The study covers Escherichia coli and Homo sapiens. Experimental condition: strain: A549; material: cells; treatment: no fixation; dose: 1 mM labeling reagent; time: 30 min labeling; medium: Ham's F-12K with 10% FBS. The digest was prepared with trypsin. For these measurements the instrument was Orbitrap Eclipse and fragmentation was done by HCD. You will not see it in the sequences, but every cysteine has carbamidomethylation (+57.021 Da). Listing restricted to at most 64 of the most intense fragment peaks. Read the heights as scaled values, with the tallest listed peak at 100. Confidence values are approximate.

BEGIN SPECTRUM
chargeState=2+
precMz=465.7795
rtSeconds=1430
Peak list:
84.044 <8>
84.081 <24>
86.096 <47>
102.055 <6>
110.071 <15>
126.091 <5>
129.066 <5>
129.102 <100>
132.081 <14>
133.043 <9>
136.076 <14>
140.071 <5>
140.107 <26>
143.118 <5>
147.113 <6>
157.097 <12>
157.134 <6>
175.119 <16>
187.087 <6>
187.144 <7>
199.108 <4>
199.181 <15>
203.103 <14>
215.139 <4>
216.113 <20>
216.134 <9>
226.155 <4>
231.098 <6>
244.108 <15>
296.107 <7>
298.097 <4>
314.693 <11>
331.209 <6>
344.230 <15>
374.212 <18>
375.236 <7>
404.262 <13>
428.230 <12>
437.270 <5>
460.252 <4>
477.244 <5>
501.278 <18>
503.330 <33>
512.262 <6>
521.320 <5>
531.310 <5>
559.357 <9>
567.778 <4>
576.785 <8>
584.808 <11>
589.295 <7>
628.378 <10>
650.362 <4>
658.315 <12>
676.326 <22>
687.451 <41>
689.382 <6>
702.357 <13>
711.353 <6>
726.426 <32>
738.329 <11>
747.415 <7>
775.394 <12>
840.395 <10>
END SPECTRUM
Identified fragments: 147.113 = y1 +K, 404.262 = y3 +TR, 503.330 = y4 +V, 687.451 = y5 +K[+56.0262], 344.230 = y5^2+, 437.270 = y6^2+ +W, 244.108 = b2 +GW, 428.230 = b3 +K[+56.0262], 129.102 = y1-H2O, 216.113 = a2, 84.081 = immonium K-NH3
Best match: GWK[+56.0262]VTRK
Conf.: probable
PTMs: propionylation on K3
Molecular formula: C43H71N13O10
Calculated mass: 929.5447 Da
Mass error: -0.3 ppm
Bonds covered: 5 of 6